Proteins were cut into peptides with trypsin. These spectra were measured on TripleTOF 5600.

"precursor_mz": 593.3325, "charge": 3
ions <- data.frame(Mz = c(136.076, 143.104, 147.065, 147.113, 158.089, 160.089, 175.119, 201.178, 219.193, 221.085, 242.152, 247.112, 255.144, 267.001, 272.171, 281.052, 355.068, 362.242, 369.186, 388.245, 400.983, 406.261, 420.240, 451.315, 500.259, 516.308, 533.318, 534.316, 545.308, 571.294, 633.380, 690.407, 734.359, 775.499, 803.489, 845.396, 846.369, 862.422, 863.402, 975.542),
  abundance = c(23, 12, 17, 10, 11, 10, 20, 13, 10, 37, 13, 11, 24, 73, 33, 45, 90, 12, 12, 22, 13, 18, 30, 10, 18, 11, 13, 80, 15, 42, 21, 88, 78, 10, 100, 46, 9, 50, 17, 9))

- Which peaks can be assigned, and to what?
  y1 +R at 175.119, y2 +P at 272.171, y4 +NN at 500.259, y5 +A at 571.294, y6 +Y at 734.359, y7 +Q at 862.422, b1 +(+304.21)-T at 406.261, b2 +Q at 534.316, b3 +V at 633.380, b4 +G at 690.407, b5 +L at 803.489, y2-17 at 255.144, y3-17 at 369.186, y7-17 at 845.396, b2-18 at 516.308, a5 at 775.499, internal IQ at 242.152, imm(Y) at 136.076

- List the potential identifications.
  (+304.21)-TQVGLIQYANNPR
Probability: 99%

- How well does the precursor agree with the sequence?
  Calc. m/z 593.3336, error -1.8 ppm.

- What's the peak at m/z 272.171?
  m/z 272.171 = y2; the last 2 residues (PR), charge 1+.

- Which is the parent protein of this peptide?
  Integrin alpha-2 (ITGA2, P17301), residues 209 to 221.